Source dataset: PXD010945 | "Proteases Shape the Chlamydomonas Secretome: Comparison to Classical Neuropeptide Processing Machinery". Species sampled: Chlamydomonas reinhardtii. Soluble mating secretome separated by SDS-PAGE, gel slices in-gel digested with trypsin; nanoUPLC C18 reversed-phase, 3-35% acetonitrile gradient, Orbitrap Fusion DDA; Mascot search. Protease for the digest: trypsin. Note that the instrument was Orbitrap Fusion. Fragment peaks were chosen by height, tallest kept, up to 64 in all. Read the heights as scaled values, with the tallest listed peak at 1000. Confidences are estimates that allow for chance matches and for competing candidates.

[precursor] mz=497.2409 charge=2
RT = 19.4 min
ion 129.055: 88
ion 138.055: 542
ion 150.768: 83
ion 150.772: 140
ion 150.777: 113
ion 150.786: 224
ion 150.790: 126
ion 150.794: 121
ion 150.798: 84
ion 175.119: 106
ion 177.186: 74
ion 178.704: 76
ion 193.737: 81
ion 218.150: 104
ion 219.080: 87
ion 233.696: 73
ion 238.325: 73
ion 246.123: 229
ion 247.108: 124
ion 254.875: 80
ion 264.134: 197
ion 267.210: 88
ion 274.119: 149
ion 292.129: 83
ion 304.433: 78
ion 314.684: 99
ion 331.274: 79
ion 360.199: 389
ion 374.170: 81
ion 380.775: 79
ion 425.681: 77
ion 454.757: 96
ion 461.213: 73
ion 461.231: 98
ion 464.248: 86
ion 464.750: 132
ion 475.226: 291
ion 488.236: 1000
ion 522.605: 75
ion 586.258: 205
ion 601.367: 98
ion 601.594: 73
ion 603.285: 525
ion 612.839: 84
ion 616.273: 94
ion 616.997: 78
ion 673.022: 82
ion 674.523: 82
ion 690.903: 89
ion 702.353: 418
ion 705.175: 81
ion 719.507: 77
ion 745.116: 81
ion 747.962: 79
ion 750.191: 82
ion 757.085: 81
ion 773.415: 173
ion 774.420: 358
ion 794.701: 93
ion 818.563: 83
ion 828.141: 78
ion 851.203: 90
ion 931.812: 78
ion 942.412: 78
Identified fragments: 175.119: y1 +R, 360.199: y4 +AGG, 475.226: y5 +D, 603.285: y6 +Q, 702.353: y7 +V, 292.129: b2 +QY, 586.258: y6-NH3, 274.119: b2-H2O, 374.170: b3-NH3, 616.273: b5-H2O, 264.134: a2, 488.236: precursor-H2O++
Top candidate: QYVQDAGGR 99%
Mods: none; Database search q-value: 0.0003; Protein: Flagellar associated protein (CHLRE_02g081050v5, A0A2K3E0J7); Position in protein: 283-291